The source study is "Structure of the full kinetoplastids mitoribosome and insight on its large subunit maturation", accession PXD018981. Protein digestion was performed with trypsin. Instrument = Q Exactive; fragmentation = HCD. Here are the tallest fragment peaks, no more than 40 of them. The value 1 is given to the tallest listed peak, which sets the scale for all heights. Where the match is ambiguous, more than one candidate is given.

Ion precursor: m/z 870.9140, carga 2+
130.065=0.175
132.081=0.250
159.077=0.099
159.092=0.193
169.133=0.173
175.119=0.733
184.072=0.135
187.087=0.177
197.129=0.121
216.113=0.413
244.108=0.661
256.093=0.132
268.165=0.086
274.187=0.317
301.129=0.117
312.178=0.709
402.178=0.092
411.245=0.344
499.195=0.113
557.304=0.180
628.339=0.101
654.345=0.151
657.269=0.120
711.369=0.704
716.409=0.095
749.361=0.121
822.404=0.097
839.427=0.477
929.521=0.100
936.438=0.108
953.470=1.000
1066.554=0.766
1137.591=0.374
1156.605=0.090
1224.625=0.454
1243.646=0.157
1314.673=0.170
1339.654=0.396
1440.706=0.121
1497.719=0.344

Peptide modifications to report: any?
Modifications to report: none.

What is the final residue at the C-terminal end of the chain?
Arginine, written R.

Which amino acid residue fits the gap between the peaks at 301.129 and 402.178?
A gap of 101.049 fits threonine (T), residue mass 101.048.

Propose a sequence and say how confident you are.
GWGTDSALNQGGWVHR [secure, 99%]

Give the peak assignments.
953.470 y8, 1066.554 y9, 175.119 y1, 312.178 y2, 711.369 y6, 244.108 b2, 839.427 y7, 1224.625 y11, 216.113 a2, 1339.654 y12, 1137.591 y10, 411.245 y3, 1497.719 y14, 159.092 W immonium, 654.345 y5, 1440.706 y13, 749.361 y14^2, 657.269 b7-18, 301.129 b3, 499.195 b5-18, 936.438 y8-17, 159.077 int GT, 822.404 y7-17, 402.178 b4